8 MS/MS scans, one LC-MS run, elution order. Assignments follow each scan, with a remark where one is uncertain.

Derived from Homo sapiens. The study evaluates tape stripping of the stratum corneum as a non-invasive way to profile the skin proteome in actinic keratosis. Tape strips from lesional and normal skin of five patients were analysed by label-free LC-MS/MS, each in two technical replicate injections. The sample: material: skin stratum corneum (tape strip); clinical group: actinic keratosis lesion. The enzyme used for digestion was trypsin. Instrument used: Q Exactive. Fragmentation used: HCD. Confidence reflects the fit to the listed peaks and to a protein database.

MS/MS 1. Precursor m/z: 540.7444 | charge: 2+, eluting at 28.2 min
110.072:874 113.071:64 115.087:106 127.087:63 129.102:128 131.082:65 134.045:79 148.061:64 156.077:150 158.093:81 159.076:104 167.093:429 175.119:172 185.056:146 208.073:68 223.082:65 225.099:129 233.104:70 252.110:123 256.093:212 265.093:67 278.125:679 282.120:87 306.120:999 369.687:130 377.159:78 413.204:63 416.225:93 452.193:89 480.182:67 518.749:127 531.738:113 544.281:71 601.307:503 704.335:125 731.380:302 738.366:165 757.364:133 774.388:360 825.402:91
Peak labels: 110.072 -> Imm-H | 158.093 -> y1-NH3 | 175.119 -> y1 | 185.056 -> b2 | 256.093 -> b3 | 282.120 -> internal SHG | 369.687 -> y7++ | 413.204 -> y8++ | 416.225 -> y4 | 452.193 -> a5 | 480.182 -> b5 | 531.738 -> p-H2O++ | 544.281 -> y5 | 601.307 -> y6 | 738.366 -> y7 | 825.402 -> y8
Top hit: SD[Dehydrated]ASHGQSGPR (possible, 55%); alternatively S[Dehydrated]DASHGQSGPR (unlikely, 35%)
Localization is not certain.
Species: Homo sapiens | Precursor neutral mass: 1079.474 Da

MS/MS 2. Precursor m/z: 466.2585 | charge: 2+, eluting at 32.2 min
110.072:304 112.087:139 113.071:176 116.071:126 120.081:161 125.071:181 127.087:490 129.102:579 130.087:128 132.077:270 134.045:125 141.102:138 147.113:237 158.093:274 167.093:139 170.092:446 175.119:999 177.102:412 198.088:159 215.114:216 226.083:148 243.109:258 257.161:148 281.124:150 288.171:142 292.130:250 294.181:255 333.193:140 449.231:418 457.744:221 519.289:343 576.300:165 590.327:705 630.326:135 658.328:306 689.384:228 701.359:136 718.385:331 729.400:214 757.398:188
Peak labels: 112.087 -> Imm-R-NH3 | 158.093 -> y1-NH3 | 175.119 -> y1 | 257.161 -> y2-NH3 | 457.744 -> p-NH3++ | 519.289 -> y5 | 590.327 -> y6 | 658.328 -> b7 | 701.359 -> y7-NH3 | 718.385 -> y7 | 729.400 -> a8 | 757.398 -> b8
Top hit: RGQASSAVR (confident, 99%)
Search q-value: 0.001 | Species: Homo sapiens | Precursor neutral mass: 930.502 Da

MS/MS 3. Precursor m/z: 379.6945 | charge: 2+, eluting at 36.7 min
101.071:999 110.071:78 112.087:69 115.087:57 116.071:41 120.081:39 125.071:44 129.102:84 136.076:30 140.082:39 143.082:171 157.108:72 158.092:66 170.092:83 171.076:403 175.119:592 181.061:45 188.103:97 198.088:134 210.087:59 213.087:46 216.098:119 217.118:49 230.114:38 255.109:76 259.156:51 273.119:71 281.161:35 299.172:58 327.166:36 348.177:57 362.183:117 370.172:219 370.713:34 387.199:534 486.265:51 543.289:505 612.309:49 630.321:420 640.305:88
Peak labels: 101.071 -> a1 | 112.087 -> Imm-R-NH3 | 157.108 -> y1-H2O | 158.092 -> y1-NH3 | 175.119 -> y1 | 188.103 -> a2 | 198.088 -> b2-H2O | 213.087 -> internal PD | 216.098 -> b2 | 255.109 -> b3-H2O | 273.119 -> b3 | 370.172 -> y3-NH3 | 387.199 -> y3 | 486.265 -> y4 | 543.289 -> y5 | 612.309 -> y6-H2O | 630.321 -> y6
Top hit: [Carbamidomethyl]-ASGVPDR (probable, 85%)
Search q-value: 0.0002 | Precursor neutral mass: 757.374 Da

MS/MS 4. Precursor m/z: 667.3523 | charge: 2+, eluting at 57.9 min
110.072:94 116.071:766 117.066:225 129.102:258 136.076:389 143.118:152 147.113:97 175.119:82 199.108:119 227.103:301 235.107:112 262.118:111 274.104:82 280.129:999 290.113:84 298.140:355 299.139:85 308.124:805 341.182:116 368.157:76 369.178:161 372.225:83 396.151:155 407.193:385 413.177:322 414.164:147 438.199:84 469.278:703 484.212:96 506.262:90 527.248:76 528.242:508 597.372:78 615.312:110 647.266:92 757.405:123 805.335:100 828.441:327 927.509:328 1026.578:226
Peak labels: 117.066 -> a1 | 129.102 -> y1-H2O | 136.076 -> Imm-Y | 147.113 -> y1 | 280.129 -> a2 | 290.113 -> b2-H2O | 308.124 -> b2 | 372.225 -> y3 | 407.193 -> b3 | 469.278 -> y4 | 506.262 -> b4 | 597.372 -> y5 | 757.405 -> y6 | 828.441 -> y7 | 927.509 -> y8 | 1026.578 -> y9
Top hit: [Carbamidomethyl]-SYVVAC[Carbamidomethyl]KPPQK (likely, 65%)
Precursor neutral mass: 1332.690 Da

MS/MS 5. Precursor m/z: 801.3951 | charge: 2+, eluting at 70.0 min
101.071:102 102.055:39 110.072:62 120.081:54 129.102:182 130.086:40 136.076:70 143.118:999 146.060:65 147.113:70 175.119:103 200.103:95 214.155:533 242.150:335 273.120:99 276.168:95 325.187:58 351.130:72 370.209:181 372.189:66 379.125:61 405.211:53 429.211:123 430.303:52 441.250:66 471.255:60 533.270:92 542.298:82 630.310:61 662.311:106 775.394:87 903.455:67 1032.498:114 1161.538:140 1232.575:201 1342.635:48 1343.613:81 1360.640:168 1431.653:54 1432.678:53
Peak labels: 101.071 -> Imm-Q | 102.055 -> Imm-E | 143.118 -> a1 | 175.119 -> y1 | 200.103 -> internal AQ | 214.155 -> a2 | 242.150 -> b2 | 276.168 -> y2 | 370.209 -> b3 | 405.211 -> y3 | 441.250 -> b4 | 533.270 -> y4 | 662.311 -> y5 | 775.394 -> y6 | 903.455 -> y7 | 1032.498 -> y8 | 1161.538 -> y9 | 1232.575 -> y10 | 1342.635 -> y11-H2O | 1343.613 -> y11-NH3 | 1360.640 -> y11
Top hit: [Carbamidomethyl]-LAQAEEQLEQETR (likely, 70%)
Precursor neutral mass: 1600.776 Da

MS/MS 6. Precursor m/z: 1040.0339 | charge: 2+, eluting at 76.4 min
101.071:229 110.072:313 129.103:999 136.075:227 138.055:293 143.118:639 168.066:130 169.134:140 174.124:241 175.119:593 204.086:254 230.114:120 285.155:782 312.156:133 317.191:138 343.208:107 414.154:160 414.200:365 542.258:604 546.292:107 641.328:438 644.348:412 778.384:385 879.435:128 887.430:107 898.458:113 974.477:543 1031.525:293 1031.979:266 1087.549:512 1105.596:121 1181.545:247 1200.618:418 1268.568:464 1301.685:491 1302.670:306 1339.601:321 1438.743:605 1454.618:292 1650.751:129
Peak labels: 101.071 -> Imm-Q | 110.072 -> Imm-H | 129.103 -> a1 | 175.119 -> y1 | 285.155 -> b2 | 317.191 -> y3 | 414.200 -> b3 | 542.258 -> b4 | 641.328 -> b5 | 644.348 -> y6 | 778.384 -> b6 | 879.435 -> b7 | 887.430 -> y8 | 974.477 -> y9 | 1031.525 -> p-NH3++ | 1087.549 -> y10 | 1105.596 -> b9 | 1200.618 -> y11 | 1301.685 -> y12 | 1302.670 -> b11-H2O | 1438.743 -> y13
Top hit: [Carbamidomethyl]-VQEQVHTLLSQDQAQAAR (likely, 75%)
Precursor neutral mass: 2078.053 Da

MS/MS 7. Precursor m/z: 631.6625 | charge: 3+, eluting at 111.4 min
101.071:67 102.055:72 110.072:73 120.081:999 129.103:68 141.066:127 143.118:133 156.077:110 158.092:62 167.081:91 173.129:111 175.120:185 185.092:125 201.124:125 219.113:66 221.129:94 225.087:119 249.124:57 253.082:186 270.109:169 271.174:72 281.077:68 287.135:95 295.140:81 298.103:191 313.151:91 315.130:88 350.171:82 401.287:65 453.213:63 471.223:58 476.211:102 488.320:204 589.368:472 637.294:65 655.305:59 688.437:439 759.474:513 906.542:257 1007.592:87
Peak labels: 101.071 -> Imm-Q | 102.055 -> Imm-E | 120.081 -> Imm-F | 158.092 -> a1 | 167.081 -> internal PS-H2O | 173.129 -> internal VT-CO | 175.120 -> y1 | 185.092 -> internal PS | 201.124 -> internal VT | 219.113 -> internal FA | 221.129 -> internal TF-CO | 249.124 -> internal TF | 271.174 -> y2-NH3 | 287.135 -> a2 | 295.140 -> internal PSQ-H2O | 298.103 -> b2-NH3 | 313.151 -> internal PSQ | 315.130 -> b2 | 350.171 -> internal TTF | 401.287 -> y3 | 471.223 -> internal PSQGT | 488.320 -> y4 | 589.368 -> y5 | 688.437 -> y6 | 759.474 -> y7 | 906.542 -> y8 | 1007.592 -> y9
Top hit: [Carbamidomethyl]-QEPSQGTTTFAVTSILR (likely, 65%); alternatively QE[Carbamidomethyl]PSQGTTTFAVTSILR (unlikely, 10%)
Localization is not certain.
Precursor neutral mass: 1891.966 Da

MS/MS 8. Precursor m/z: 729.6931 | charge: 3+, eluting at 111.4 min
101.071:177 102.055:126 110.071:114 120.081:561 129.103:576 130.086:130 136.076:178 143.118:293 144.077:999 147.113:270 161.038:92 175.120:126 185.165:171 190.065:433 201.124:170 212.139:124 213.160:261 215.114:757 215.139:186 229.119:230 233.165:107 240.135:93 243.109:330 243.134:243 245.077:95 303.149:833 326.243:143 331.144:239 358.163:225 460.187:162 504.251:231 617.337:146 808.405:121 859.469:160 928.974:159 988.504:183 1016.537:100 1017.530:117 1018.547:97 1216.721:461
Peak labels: none
Top hit: not identified
Precursor neutral mass: 2186.057 Da